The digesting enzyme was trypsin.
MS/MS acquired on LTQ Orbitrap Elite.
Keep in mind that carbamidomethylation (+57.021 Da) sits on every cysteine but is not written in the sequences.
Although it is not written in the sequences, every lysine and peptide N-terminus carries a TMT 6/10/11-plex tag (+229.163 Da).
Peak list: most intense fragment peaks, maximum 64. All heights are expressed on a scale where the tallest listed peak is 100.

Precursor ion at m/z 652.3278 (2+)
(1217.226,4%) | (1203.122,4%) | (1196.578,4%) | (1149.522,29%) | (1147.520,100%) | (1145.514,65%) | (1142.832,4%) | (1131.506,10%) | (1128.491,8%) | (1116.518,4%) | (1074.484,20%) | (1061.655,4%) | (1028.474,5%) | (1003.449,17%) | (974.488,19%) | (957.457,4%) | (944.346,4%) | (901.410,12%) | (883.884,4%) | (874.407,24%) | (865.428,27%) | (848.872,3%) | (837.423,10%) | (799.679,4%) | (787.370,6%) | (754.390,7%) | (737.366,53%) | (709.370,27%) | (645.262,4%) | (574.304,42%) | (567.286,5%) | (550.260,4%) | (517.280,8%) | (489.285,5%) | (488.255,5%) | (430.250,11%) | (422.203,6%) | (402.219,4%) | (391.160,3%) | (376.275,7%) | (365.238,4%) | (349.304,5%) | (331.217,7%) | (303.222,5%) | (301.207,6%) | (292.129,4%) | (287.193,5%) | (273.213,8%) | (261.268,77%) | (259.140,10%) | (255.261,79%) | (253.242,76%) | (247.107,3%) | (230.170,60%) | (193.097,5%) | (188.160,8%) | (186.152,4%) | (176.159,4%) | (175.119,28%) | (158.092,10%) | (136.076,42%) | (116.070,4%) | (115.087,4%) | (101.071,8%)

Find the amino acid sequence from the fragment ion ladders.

Precursor neutral mass is 1302.641 Da (m/z 652.3278, charge state 2+).

For the y series, read from the C-terminus and start from water plus a proton (19.018):
y1 175.119: +156.101 = R
y? 567.286: +392.167 = an open gap
y? 787.370: +220.084 = possibly G + Y (order not shown)
y? 874.407: +87.037 = S
y? 1003.449: +129.042 = E
Spacing between the final y ion and MH+: 300.20 = A with the terminal +229.16

b series from the N-terminal end, starting value H+ (1.007):
b1 301.207: +300.200 = A with the terminal +229.16
b2 430.250: +129.043 = E
b3 517.280: +87.030 = S
b4 574.304: +57.024 = G
b5 737.366: +163.062 = Y
b6 865.428: +128.062 = Q
The gap from the last b ion to the whole peptide (MH+, less water) is 420.21, which corresponds to an open gap

The complement of y 175.119 lies 264.11 from b 865.428: possibly T + Y (order not shown)

From these steps alone: AESGYQ{264.11}R.

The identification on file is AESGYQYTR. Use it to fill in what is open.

- YT: calculated 264.111, observed 264.11
Total: 1302.641 Da calculated, 1302.641 Da from the precursor.

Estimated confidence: 99%
Explained peaks:
175.119 → y_1
567.286 → y_4
787.370 → y_6
874.407 → y_7
1003.449 → y_8
301.207 → b_1
430.250 → b_2
517.280 → b_3
574.304 → b_4
737.366 → b_5
865.428 → b_6
158.092 → y_1-NH3
259.140 → y_2-NH3
422.203 → y_3-NH3
550.260 → y_4-NH3
273.213 → a_1
489.285 → a_3
709.370 → a_5
101.071 → imm Q
136.076 → imm Y
230.170 → intact tag